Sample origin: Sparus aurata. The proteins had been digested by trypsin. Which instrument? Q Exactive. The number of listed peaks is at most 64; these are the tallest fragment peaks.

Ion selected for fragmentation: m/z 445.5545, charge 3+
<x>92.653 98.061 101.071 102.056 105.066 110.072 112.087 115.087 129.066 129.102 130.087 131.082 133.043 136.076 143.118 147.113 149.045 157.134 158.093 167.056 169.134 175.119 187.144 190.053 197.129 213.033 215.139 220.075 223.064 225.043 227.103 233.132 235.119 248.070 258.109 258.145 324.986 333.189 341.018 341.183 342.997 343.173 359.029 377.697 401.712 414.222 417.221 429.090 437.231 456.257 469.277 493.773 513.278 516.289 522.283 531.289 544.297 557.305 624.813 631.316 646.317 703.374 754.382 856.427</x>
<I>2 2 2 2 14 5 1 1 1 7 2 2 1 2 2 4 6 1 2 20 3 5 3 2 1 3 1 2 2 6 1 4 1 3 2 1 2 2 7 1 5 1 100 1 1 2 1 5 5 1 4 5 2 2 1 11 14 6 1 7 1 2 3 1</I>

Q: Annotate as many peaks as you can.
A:
mz,ion
112.09,Imm-R-NH3
133.04,Imm-C(cam)
158.09,y1-NH3
175.12,y1
220.08,a2
248.07,b2
333.19,y3
401.71,y7^2
437.23,y8^2
493.77,y9^2
513.28,y5-H2O
531.29,y5
544.30,y10^2
646.32,y6
856.43,y8-NH3

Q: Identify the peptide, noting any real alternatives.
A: SC[Carbamidomethyl]TLARDPTTGR, probability 99%

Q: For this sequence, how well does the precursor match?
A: The theoretical value, m/z 445.5542, yields a relative error of +0.6 ppm.

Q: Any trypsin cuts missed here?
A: Cleavage was missed after R6, for a total of 1.

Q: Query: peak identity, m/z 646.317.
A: The peak at m/z 646.317 comes from y6, that is, the last 6 residues (DPTTGR), charge 1+.

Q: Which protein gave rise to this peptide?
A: Poly-U binding splicing factor b (PUF60, A0A671XYB3), residues 248 to 259.